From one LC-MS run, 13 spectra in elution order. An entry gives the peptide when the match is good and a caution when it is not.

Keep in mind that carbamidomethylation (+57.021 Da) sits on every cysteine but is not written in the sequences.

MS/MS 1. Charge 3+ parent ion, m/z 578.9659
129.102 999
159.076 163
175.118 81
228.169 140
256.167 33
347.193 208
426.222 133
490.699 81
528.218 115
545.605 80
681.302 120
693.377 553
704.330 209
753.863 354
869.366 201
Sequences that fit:
* VKVYQDNGHPAVHGGR with an M+1 precursor | 0.90
What each peak is:
  175.118 y1
  228.169 b2
  347.193 y7^2+
  426.222 y4
  693.377 y7
  704.330 y13^2+
  753.863 y14^2+

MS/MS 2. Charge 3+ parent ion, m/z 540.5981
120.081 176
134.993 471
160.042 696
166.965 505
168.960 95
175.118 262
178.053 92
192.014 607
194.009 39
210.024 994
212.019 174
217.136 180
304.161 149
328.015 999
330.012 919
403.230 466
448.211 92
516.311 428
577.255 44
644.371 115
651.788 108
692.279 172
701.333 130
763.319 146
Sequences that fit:
* MLTQEEDQQLVER with an M+1 precursor | 0.90
What each peak is:
  175.118 y1
  217.136 a2
  304.161 y2
  403.230 y3
  516.311 y4
  644.371 y5

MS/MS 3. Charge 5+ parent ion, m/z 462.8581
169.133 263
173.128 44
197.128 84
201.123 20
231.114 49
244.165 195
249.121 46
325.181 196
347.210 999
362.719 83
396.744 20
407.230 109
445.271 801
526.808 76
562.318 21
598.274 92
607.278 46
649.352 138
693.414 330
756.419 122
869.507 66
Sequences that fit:
* VTADKVAAISTEAYPVPAPRPR with an M+1 precursor | 0.90
What each peak is:
  169.133 int(PV-28)
  173.128 a2
  197.128 int(PV)
  201.123 b2
  244.165 a3
  347.210 y6^2+
  396.744 y7^2+
  445.271 y8^2+
  526.808 y9^2+
  562.318 y10^2+
  693.414 y6
  756.419 b8
  869.507 b9

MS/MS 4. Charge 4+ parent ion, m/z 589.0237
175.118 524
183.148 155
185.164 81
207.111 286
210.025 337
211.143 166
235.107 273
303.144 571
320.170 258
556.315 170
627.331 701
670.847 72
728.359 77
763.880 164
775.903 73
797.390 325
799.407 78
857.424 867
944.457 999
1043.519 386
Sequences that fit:
* YAMGTACAADSPLVFSTHSTHK with an M+1 precursor | 0.90
What each peak is:
  183.148 int(PL-28)
  207.111 a2
  211.143 int(PL)
  235.107 b2
  627.331 y11^2+
  670.847 y12^2+
  728.359 y13^2+
  763.880 y14^2+
  797.390 y7
  799.407 y15^2+
  944.457 y8
  1043.519 y9

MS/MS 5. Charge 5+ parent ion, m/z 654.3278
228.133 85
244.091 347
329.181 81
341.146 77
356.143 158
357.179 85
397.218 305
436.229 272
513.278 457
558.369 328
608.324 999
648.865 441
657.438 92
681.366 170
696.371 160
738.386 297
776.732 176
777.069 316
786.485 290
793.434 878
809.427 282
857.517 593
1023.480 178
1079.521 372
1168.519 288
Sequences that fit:
* DAGIQPEEVSYIN[+0.9840]AHGTSTPAGDVAEVAAIKR | 0.50
* DAGIQPEEVSYINAHGTSTPAGDVAEVAAIKR with an M+1 precursor | 0.20
* DAGIQ[+0.9840]PEEVSYINAHGTSTPAGDVAEVAAIKR | 0.15
A deamidated peptide is hard to tell from a heavier isotope of the unmodified one.
What each peak is (top candidate):
  244.091 b3
  329.181 a4
  341.146 int(PAGD)
  356.143 int(PEE)
  357.179 b4
  558.369 y5
  648.865 y13^2+
  657.438 y6
  777.069 y23^3+
  786.485 y7
  793.434 y16^2+
  857.517 y8

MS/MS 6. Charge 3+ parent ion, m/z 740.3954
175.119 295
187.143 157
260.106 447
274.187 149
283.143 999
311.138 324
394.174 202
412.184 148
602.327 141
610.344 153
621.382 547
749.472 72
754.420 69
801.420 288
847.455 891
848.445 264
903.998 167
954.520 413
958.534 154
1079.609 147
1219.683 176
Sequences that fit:
* YFTIGEVSELCAVKPHVLR with an M+1 precursor | 0.90
What each peak is:
  175.119 y1
  283.143 a2
  311.138 b2
  394.174 b3-18
  412.184 b3
  621.382 y5
  749.472 y6
  754.420 y13^2+
  847.455 y15^2+
  903.998 y16^2+
  954.520 y17^2+
  1079.609 y9

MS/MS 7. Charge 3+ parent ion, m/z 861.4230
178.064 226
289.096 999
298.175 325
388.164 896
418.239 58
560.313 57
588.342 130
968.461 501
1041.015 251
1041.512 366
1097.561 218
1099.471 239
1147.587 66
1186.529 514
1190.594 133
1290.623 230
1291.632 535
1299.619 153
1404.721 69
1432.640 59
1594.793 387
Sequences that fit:
* CQVLGENGKPVTLAM[+15.9949]GCYGIGVSR | 0.60
* CQVLGENGKPVTLSMGCYGIGVSR | 0.25
More than one peptide fits the precursor and some of the fragments.
What each peak is (top candidate):
  289.096 b2
  298.175 int(PVT)
  388.164 b3
  418.239 y4
  588.342 y6
  968.461 y9
  1041.512 y20^2+
  1147.587 y22^2+
  1186.529 y11
  1291.632 parent^2+
  1299.619 y12

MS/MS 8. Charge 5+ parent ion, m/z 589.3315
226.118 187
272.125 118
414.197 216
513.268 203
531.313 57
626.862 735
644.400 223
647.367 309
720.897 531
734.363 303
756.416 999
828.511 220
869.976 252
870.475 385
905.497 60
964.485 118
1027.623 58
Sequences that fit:
* IKSESLQTLMAGGIAFDTPRPDVPLKR with an M+2 precursor | 0.60
* anything else | 0.40
What each peak is:
  647.367 y11^2+
  720.897 y12^2+
  756.416 y13^2+
  869.976 y16^2+
  870.475 y16^2+ M+1
  905.497 y17^2+

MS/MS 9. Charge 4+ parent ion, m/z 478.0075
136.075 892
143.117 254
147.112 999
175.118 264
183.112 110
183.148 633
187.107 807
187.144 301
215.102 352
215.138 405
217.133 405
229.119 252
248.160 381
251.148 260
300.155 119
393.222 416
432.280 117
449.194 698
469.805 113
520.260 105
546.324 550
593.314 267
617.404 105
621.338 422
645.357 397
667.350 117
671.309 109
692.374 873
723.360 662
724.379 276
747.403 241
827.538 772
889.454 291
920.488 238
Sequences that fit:
* IHAALDALDVDDINALTK with an M+1 precursor | 0.99
What each peak is:
  147.112 y1
  248.160 y2
  251.148 b2
  300.155 int(ALD)
  393.222 b4
  432.280 y4
  546.324 y5
  621.338 b6
  692.374 b7
  889.454 y8
  920.488 b9

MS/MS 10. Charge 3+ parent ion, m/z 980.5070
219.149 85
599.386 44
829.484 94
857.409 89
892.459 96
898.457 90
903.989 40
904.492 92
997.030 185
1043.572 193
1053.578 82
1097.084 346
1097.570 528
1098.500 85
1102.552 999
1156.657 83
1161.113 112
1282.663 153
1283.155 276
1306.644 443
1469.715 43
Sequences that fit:
* IFDDQQSLADAFKAGELERDFVAVVR | 0.30
* VFQDQQSLADAFKAGELERDFVAVVR with an M+1 precursor | 0.30
* anything else | 0.40
More than one peptide fits the precursor and some of the fragments.
What each peak is (top candidate):
  903.989 y16^2+
  997.030 y18^2+
  1053.578 y19^2+
  1097.084 y20^2+
  1161.113 y21^2+
  1282.663 y23^2+
  1283.155 y23^2+ M+1

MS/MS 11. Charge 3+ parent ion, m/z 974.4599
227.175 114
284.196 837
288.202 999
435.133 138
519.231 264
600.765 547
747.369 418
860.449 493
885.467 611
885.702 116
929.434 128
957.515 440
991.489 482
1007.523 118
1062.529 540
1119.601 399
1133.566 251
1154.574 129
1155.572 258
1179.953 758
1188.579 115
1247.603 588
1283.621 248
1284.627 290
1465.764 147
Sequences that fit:
* DHRIDDGLDYIATWNAAMLQSEDLR with an M+3 precursor | 0.60
* DHRIDDGLDYIATWN[+0.9840]AAMLQSEDLR with an M+2 precursor | 0.30
A deamidated peptide is hard to tell from a heavier isotope of the unmodified one.
What each peak is (top candidate):
  288.202 y2
  519.231 b9^2+
  600.765 b10^2+
  747.369 y6
  860.449 y7
  991.489 y8
  1062.529 y9
  1133.566 y10
  1247.603 y11

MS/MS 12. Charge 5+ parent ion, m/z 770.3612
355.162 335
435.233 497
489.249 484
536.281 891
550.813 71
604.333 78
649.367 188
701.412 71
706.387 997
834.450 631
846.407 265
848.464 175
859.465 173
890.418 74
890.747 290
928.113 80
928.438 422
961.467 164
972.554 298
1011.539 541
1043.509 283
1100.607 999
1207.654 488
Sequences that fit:
* MSPEQFSSAVLDWYDEHGRHDLPWQQGITPYR with an M+2 precursor | 0.60
* anything else | 0.40
What each peak is:
  355.162 int(PEQ)
  435.233 y3
  536.281 y4
  649.367 y5
  706.387 y6
  834.450 y7
  890.418 y21^3+
  890.747 y21^3+ M+1
  928.113 y22^3+

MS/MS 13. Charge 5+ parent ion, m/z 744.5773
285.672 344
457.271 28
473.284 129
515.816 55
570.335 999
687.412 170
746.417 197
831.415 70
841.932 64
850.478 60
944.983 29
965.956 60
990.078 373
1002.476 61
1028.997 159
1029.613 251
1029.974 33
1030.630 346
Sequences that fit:
* ALEAFAEHFKDNPLVMDQWFSVQAASTLPGGLAR with an M+2 precursor | 0.55
* anything else | 0.45
What each peak is:
  285.672 y6^2+
  473.284 y5
  570.335 y6
  841.932 b15^2+
  1028.997 b18^2+

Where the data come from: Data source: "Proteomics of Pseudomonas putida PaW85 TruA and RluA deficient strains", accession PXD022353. Biological source: Pseudomonas putida KT2440. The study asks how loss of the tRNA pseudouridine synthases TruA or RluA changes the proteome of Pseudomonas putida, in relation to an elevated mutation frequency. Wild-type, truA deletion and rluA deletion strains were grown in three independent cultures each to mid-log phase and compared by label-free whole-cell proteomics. The sample: strain: PaW85 (KT2440 isogenic); material: whole cells; genotype: rluA deletion; medium: M9 glucose + casamino acids; time: mid-log phase. Digestion was done with trypsin. The instrument in this experiment was LTQ Orbitrap XL.